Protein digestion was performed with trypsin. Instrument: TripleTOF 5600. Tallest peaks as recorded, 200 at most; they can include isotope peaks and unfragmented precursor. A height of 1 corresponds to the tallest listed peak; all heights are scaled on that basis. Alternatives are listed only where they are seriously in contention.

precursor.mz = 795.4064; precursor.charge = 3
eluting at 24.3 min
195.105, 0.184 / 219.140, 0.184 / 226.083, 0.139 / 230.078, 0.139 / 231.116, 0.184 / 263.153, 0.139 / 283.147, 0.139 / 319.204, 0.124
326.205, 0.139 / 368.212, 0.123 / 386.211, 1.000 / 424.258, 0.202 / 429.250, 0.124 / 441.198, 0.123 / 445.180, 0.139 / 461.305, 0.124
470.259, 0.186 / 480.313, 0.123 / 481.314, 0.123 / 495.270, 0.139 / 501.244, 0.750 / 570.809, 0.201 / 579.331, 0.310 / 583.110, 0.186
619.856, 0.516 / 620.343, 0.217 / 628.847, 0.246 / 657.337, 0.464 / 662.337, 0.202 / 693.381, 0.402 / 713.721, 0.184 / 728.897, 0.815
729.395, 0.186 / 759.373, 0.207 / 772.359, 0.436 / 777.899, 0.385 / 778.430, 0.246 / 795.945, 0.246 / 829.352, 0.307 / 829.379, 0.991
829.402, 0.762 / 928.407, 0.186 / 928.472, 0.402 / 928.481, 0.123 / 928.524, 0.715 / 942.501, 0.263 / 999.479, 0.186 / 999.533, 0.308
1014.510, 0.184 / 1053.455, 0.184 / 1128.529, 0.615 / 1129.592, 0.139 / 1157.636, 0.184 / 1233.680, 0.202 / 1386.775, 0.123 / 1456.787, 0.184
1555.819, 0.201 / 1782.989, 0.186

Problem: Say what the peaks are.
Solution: int GDG at 230.078 | y3 at 386.211 | int PAVVG at 424.258 | b5 at 480.313 | y4 at 501.244 | y6 at 657.337 | y7 at 772.359 | y8 at 829.379 | b9 at 928.524 | y10 at 999.479 | b10 at 999.533 | y11 at 1128.529 | b12 at 1157.636 | b15 at 1456.787 | b16 at 1555.819

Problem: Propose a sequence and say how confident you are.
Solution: LPAVVGYEVAGTVEAVGDGVDPNR
ID confidence: 99%